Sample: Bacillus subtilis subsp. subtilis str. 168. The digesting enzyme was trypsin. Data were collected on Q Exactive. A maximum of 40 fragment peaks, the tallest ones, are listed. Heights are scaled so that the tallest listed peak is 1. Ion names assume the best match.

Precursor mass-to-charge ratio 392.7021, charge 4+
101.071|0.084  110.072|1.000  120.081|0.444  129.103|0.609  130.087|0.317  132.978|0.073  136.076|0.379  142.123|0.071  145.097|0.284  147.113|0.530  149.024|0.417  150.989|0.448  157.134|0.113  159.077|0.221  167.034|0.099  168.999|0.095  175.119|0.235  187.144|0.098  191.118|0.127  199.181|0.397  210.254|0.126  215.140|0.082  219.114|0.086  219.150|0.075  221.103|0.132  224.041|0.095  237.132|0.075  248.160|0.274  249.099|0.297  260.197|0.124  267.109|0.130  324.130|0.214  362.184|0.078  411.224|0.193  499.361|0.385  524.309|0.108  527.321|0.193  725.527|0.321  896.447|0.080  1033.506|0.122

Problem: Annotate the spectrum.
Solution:
| m/z | ion |
|---|---|
| 147.113 | y1+ |
| 248.160 | y2+ |
| 411.224 | y3+ |
| 524.309 | y4+ |
| 324.130 | b3+ |
| 219.114 | b4++ |
| 129.103 | y1-H2O+ |
| 130.087 | y1-NH3+ |
| 159.077 | a2+ |
| 101.071 | imm. Q |
| 110.072 | imm. H |
| 136.076 | imm. Y |

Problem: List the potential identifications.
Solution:
1) GEHINDQHIIYTK (prob. 99%)

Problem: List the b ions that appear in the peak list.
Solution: b3 and b4.

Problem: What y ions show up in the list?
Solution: y1, y2, y3 and y4.